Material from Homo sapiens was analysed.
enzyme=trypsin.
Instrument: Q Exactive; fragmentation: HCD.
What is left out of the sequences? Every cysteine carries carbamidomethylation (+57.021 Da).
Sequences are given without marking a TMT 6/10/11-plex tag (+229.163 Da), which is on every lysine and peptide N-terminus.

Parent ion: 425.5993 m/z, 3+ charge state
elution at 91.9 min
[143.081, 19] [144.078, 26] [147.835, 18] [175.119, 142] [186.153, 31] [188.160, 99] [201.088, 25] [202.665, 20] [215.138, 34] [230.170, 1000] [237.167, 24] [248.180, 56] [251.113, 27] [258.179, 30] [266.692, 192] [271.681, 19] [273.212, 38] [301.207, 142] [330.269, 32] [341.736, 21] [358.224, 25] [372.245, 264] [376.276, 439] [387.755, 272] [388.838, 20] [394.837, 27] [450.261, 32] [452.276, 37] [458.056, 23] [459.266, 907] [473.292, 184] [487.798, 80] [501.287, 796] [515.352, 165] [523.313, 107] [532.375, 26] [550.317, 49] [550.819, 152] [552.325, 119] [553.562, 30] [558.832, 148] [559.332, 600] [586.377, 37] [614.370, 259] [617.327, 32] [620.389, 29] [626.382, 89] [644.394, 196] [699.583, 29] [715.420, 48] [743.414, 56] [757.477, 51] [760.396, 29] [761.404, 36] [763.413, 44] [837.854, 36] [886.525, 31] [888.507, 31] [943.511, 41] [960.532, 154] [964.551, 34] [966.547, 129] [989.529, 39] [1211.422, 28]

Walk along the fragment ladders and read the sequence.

For the precursor at m/z 425.5993 in charge state 3+, the neutral mass is 1273.776 Da.

From the N-terminus, the b series, with one proton (1.007) as its origin:
b1 301.207: +300.200 = A with the terminal +229.16
b2 372.245: +71.038 = A
b3 501.287: +129.042 = E
b4 614.370: +113.083 = L/I
b5 743.414: +129.044 = E
Gap between the last b ion and the whole peptide (MH+, less water): 513.36 = possibly K(+229.16) + R (order not shown)

From these steps alone: AAELE[gap 513.36]. Read L as L or I.

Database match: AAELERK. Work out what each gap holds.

513.36 Da is RK[TMT6plex], whose residues add up to 513.359.
The peptide's calculated mass is 1273.776 Da.

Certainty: 99%
Labelled peaks: internal AE 201.088, tag ion 230.170, y2-NH3(2+) 258.179, y2(2+) 266.692, a1 273.212, b1 301.207, b2 372.245, y1 376.276, y4(2+) 387.755, b6(2+) 450.261, y5(2+) 452.276, a3 473.292, y6(2+) 487.798, b3 501.287, y2-NH3 515.352, y2 532.375, a4 586.377, b4 614.370, y3-NH3 644.394, a5 715.420, b5 743.414, y4-NH3 757.477, y5-NH3 886.525